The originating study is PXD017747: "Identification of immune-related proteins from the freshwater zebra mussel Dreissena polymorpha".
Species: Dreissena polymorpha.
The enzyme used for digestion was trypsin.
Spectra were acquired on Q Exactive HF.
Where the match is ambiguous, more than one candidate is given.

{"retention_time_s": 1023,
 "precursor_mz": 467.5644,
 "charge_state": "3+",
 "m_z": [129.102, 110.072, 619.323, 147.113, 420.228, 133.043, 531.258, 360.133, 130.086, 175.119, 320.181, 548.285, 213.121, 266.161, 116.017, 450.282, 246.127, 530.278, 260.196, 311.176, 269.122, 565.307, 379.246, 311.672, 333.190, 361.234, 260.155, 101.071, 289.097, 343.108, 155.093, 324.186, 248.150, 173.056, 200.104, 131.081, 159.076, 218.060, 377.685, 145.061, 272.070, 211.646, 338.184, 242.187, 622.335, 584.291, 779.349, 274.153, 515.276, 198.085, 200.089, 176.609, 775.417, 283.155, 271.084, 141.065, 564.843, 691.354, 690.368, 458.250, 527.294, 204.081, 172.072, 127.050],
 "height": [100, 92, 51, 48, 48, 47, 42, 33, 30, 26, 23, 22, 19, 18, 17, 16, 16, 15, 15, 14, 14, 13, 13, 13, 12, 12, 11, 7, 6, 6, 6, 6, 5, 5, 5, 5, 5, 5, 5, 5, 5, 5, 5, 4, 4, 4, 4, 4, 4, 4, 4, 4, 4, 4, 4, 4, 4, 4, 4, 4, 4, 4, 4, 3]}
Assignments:
  101.071 immonium Q
  110.072 immonium H
  129.102 y1-H2O
  130.086 y1-NH3
  133.043 immonium C(cam)
  145.061 int(DG-CO)
  147.113 y1
  173.056 int(DG)
  200.104 int(AQ)
  218.060 int(GC[Carbamidomethyl])
  242.187 y2-H2O
  248.150 b2-H2O
  260.196 y2
  266.161 b2
  274.153 b5-H2O^2
  283.155 b5^2
  289.097 int(QC[Carbamidomethyl])
  311.672 b6^2
  360.133 int(C[Carbamidomethyl]AQ)
  361.234 b3-H2O
  379.246 b3
  420.228 y3
  450.282 b4
  530.278 y4-H2O
  531.258 y4-NH3
  548.285 y4
  565.307 b5
  619.323 y5
  622.335 b6
  779.349 y6
Likeliest peptide: HKLADGC[Carbamidomethyl]AQC[Carbamidomethyl]LK [near certain]
Modifications: carbamidomethylation on C7 and carbamidomethylation on C10 | Molecular formula: C57H97N19O18S2 | Monoisotopic mass: 1399.6700 Da | Precursor error: +0.9 ppm | Explained intensity: 72% | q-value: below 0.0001 | Residues whose order the peaks leave open: H1-K2